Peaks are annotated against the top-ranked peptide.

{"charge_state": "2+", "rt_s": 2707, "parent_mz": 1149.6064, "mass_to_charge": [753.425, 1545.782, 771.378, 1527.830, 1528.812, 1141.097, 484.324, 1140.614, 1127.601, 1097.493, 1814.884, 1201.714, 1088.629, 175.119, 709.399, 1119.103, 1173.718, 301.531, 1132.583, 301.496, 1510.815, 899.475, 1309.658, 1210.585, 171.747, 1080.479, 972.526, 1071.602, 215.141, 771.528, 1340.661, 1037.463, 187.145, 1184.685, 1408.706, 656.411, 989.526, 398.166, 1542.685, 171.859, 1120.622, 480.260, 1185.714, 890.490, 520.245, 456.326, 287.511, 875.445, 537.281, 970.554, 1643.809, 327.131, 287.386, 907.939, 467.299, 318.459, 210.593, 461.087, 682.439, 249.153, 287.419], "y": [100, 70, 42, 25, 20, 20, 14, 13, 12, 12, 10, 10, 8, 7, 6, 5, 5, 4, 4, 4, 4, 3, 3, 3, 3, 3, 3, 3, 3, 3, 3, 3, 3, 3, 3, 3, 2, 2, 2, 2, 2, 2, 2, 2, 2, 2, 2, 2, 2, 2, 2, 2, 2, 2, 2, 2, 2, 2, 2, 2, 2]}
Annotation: y1 (175.12); y4 (480.26); y5 (537.28); y7 (771.38); y10 (1097.49); y11 (1210.59); y12 (1309.66); y13 (1408.71); y14 (1545.78); y17 (1814.88); y17++ (907.94); b2 (215.14); b4 (484.32); b7 (753.43); b8 (890.49); b10 (1088.63); b11 (1201.71); b14 (1527.83); y5-NH3 (520.25); y10-NH3 (1080.48); y15-NH3 (1643.81); b4-NH3 (467.30); b9-NH3 (972.53); b10-NH3 (1071.60); b11-NH3 (1184.69); b14-NH3 (1510.82); a2 (187.15); a11 (1173.72); precursor-H2O++ (1140.61); precursor-NH3++ (1141.10); internal PND (327.13); internal PNDA (398.17)
Proposed sequence: TLLRPGDHVVIPNDAYGGTFR
ID confidence: very high
Alternatives: none found
Mods: none
Elemental formula: C103H160N30O30
Monoisotopic mass: 2297.1917 Da
Error: +2.9 ppm
Matched intensity: 79%
Bond coverage: 11 of 20
Species: Streptomyces peucetius

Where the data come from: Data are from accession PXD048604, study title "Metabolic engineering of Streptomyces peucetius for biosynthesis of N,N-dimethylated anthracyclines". Source species: Streptomyces peucetius subsp. caesius. Digest: trypsin. Fragment spectra were generated by HCD and measured on Q Exactive HF.